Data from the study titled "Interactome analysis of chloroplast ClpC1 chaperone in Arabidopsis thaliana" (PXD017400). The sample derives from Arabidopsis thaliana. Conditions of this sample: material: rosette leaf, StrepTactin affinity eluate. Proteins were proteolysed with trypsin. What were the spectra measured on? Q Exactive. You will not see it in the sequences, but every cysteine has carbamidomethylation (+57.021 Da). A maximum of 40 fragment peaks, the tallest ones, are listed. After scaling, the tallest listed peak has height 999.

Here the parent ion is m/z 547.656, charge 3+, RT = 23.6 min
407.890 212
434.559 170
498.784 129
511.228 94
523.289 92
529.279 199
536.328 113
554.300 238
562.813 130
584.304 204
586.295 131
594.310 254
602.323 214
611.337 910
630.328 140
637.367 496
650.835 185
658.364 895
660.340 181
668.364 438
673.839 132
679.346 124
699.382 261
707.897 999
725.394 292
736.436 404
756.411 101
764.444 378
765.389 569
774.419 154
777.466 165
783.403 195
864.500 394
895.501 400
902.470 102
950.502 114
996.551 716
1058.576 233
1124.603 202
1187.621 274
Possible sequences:
#1 ILVKEGHQVTLFTR: 0.99
Mods: none
Molecular formula: C75H125N21O20
Matched intensity: 42%
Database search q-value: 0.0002
Measured neutral mass: 1639.946 Da
Fragment matches: {"y12++": 707.897, "y11++": 658.364, "y5": 637.367, "y6": 736.436, "y7": 864.500, "y13++": 764.444, "y10": 1187.621, "y12-NH3++": 699.382, "y10++": 594.310, "y9": 1058.576, "b7": 777.466, "y4": 536.328}